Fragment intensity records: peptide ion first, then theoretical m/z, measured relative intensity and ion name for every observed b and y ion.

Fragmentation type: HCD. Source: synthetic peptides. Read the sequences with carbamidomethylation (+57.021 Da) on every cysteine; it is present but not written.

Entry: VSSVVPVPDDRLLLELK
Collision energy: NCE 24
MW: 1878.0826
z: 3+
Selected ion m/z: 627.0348
m/z=187.108, I=11 = b2
m/z=260.197, I=3 = y2
m/z=274.140, I=3 = b3
m/z=373.208, I=14 = b4
m/z=472.277, I=8 = b5
m/z=500.314, I=3 = y8++
m/z=606.353, I=7 = y10++
m/z=704.414, I=100 = y12++
m/z=753.948, I=26 = y13++
m/z=803.482, I=5 = y14++
m/z=846.998, I=22 = y15++
m/z=890.514, I=10 = y16++
m/z=1211.699, I=1 = y10

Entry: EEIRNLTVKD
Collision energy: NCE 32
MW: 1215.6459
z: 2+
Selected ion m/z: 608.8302
m/z=259.092, I=5 = b2
m/z=262.140, I=62 = y2
m/z=361.208, I=9 = y3
m/z=378.206, I=3 = b6++
m/z=428.730, I=6 = b7++
m/z=479.788, I=9 = y8++
m/z=528.278, I=4 = b4
m/z=544.309, I=21 = y9++
m/z=642.321, I=4 = b5
m/z=755.405, I=14 = b6
m/z=845.484, I=2 = y7
m/z=856.452, I=52 = b7
m/z=955.521, I=100 = b8
m/z=958.568, I=4 = y8

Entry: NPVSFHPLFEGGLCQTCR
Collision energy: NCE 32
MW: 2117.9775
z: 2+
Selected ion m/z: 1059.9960
m/z=175.119, I=2 = y1
m/z=212.103, I=5 = b2
m/z=311.171, I=8 = b3
m/z=398.203, I=5 = b4
m/z=545.272, I=4 = b5
m/z=682.331, I=21 = b6
m/z=719.334, I=5 = y12++
m/z=724.286, I=1 = y5
m/z=779.383, I=6 = b7
m/z=787.864, I=10 = y13++
m/z=861.398, I=2 = y14++
m/z=892.468, I=1 = b8
m/z=904.914, I=11 = y15++
m/z=951.414, I=14 = y8
m/z=954.448, I=2 = y16++
m/z=1002.975, I=10 = y17++
m/z=1039.536, I=2 = b9
m/z=1080.456, I=8 = y9
m/z=1168.579, I=2 = b10
m/z=1227.525, I=8 = y10
m/z=1340.609, I=7 = y11
m/z=1395.706, I=1 = b13
m/z=1437.661, I=100 = y12
m/z=1574.720, I=11 = y13
m/z=1721.789, I=4 = y14
m/z=1808.821, I=6 = y15

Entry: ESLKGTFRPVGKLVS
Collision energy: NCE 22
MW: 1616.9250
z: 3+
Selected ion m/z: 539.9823
m/z=205.118, I=50 = y2
m/z=460.253, I=50 = b8++
m/z=580.843, I=100 = y11++
m/z=644.890, I=38 = y12++
m/z=650.872, I=50 = b12++
m/z=699.440, I=12 = y7
m/z=701.432, I=12 = y13++
m/z=707.414, I=62 = b13++

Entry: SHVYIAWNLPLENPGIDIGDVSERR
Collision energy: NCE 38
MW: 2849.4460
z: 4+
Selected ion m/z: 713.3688
m/z=175.119, I=49 = y1
m/z=225.098, I=46 = b2
m/z=311.170, I=3 = y8+++
m/z=323.685, I=7 = y5++
m/z=324.167, I=55 = b3
m/z=331.220, I=14 = y2
m/z=409.709, I=3 = y7++
m/z=466.251, I=34 = y8++
m/z=487.230, I=38 = b4
m/z=523.765, I=5 = y9++
m/z=542.782, I=4 = b9++
m/z=547.295, I=5 = y4
m/z=580.307, I=6 = y10++
m/z=600.314, I=41 = b5
m/z=608.818, I=12 = y11++
m/z=646.363, I=33 = y5
m/z=657.344, I=65 = y12++
m/z=665.348, I=5 = y18+++
m/z=671.351, I=58 = b6
m/z=714.365, I=41 = y13++
m/z=761.390, I=9 = y6
m/z=778.887, I=25 = y14++
m/z=818.411, I=10 = y7
m/z=835.429, I=29 = y15++
m/z=857.430, I=20 = b7
m/z=883.955, I=100 = y16++
m/z=931.496, I=24 = y8
m/z=940.497, I=9 = y17++
m/z=971.473, I=24 = b8
m/z=1046.522, I=6 = y9
m/z=1313.681, I=6 = y12

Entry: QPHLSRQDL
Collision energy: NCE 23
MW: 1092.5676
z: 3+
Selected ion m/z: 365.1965
m/z=132.102, I=30 = y1
m/z=247.129, I=9 = y2
m/z=360.201, I=4 = b6++
m/z=363.178, I=9 = b3
m/z=366.206, I=17 = y6++
m/z=434.735, I=30 = y7++
m/z=481.744, I=22 = b8++
m/z=483.262, I=43 = y8++
m/z=531.289, I=17 = y4
m/z=618.321, I=100 = y5
m/z=731.405, I=39 = y6
m/z=868.464, I=9 = y7

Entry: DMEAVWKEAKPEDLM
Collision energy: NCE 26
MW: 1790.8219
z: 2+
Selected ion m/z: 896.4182
m/z=247.075, I=17 = b2
m/z=376.117, I=33 = b3
m/z=447.154, I=83 = b4
m/z=546.223, I=50 = b5
m/z=604.265, I=100 = y5
m/z=708.863, I=33 = y12++
m/z=765.351, I=67 = b13++
m/z=803.397, I=17 = y7
m/z=821.893, I=33 = b14++
m/z=838.905, I=17 = y14++
m/z=932.439, I=33 = y8
m/z=989.440, I=17 = b8
m/z=1188.572, I=50 = b10
m/z=1246.614, I=50 = y10